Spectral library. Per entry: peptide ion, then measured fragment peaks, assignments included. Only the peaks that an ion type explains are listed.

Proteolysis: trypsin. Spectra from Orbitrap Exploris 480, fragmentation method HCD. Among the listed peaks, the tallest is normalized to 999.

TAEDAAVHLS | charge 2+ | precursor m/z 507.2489
mass=102.05, height=77 immonium E
mass=110.07, height=92 immonium H
mass=145.10, height=999 a2
mass=173.09, height=730 b2
mass=201.09, height=72 internal AE
mass=237.14, height=37 internal VH
mass=251.15, height=112 internal HL
mass=302.13, height=73 b3
mass=308.17, height=65 internal AVH
mass=316.12, height=51 internal AED
mass=356.19, height=397 y3
mass=387.15, height=45 internal AEDA
mass=398.19, height=38 b8^2
mass=417.16, height=42 b4
mass=421.26, height=43 internal AVHL
mass=455.26, height=151 y4
mass=526.30, height=134 y5
mass=597.34, height=169 y6
mass=712.37, height=295 y7
mass=823.39, height=116 y8-H2O
mass=841.41, height=537 y8
mass=912.45, height=89 y9
Assignment confidence: 99%

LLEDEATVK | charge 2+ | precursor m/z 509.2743
mass=129.10, height=41 y1-H2O
mass=147.11, height=38 y1
mass=199.18, height=632 a2
mass=227.18, height=193 b2
mass=246.18, height=51 y2
mass=347.23, height=63 y3
mass=418.27, height=68 y4
mass=547.31, height=74 y5
mass=662.33, height=217 y6
mass=773.37, height=130 y7-H2O
mass=791.38, height=999 y7
mass=904.46, height=319 y8
Assignment confidence: 90%

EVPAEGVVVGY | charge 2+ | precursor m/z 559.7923
mass=136.08, height=332 immonium Y
mass=182.08, height=779 y1
mass=201.12, height=410 a2
mass=229.12, height=155 b2
mass=239.10, height=999 y2
mass=298.14, height=279 internal PAE
mass=338.17, height=165 y3
mass=355.16, height=260 internal PAEG
mass=454.23, height=513 internal PAEGV
mass=553.30, height=660 internal PAEGVV
mass=682.34, height=376 b7
mass=781.41, height=277 b8
Assignment confidence: 98%